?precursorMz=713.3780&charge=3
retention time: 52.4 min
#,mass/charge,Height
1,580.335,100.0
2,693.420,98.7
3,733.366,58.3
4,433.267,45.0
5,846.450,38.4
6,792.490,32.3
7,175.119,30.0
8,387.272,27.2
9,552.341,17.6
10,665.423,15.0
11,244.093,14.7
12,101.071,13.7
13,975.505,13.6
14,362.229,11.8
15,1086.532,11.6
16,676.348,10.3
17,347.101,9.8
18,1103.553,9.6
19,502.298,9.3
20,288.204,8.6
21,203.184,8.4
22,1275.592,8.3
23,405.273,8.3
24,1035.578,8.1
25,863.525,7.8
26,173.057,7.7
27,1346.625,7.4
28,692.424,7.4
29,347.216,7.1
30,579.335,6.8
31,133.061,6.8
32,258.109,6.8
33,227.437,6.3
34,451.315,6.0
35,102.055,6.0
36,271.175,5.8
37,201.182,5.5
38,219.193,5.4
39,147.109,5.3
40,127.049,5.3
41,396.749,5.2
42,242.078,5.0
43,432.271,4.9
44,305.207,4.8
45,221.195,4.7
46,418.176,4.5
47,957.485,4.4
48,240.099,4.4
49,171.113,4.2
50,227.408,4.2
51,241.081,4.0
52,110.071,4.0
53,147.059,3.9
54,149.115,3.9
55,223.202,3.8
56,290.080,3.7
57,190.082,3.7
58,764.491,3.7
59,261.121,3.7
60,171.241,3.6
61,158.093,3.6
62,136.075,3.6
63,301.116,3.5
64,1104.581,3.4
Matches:
- [iTRAQ8plex]-GAFLVAGDQELGC[Propionamide]DVLR | 90%
PTMs: an iTRAQ 8-plex tag on the N-terminus and propionamide on C13; Formula: C86[13C]7H152N25[15N]O29S; Error: -1.1 ppm; Bond coverage: 15 of 16; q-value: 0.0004; Protein: Serpin family D member 1 (SERPIND1, A0A452ES52); Location: 373-389
Annotated peaks: {"imm(Q)": 101.07, "imm(E)": 102.06, "y1-NH3": 158.09, "int VA": 171.11, "int GD": 173.06, "y1": 175.12, "int QE-H2O": 240.10, "int DQ": 244.09, "int QE": 258.11, "y2-NH3": 271.18, "y2": 288.20, "int C[Propionamide]D": 290.08, "int GDQ": 301.12, "int GC[Propionamide]D": 347.10, "b1": 362.23, "y3": 387.27, "a2": 405.27, "b2": 433.27, "y4": 502.30, "a3": 552.34, "b3": 580.34, "y5": 676.35, "b4": 693.42, "y6": 733.37, "a5": 764.49, "b5": 792.49, "y7": 846.45, "b6": 863.53, "y8-H2O": 957.49, "y8": 975.51, "b8": 1035.58, "y9-NH3": 1086.53, "y9": 1103.55, "y11": 1275.59, "y12": 1346.63}

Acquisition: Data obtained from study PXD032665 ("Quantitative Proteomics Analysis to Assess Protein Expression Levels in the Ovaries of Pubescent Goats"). Biological source: Capra hircus. Experimental condition: strain: Anhui white goat; material: ovary; itraq mix: prepubertal and pubertal ovaries. The digest was prepared with trypsin. Spectra from Q Exactive HF.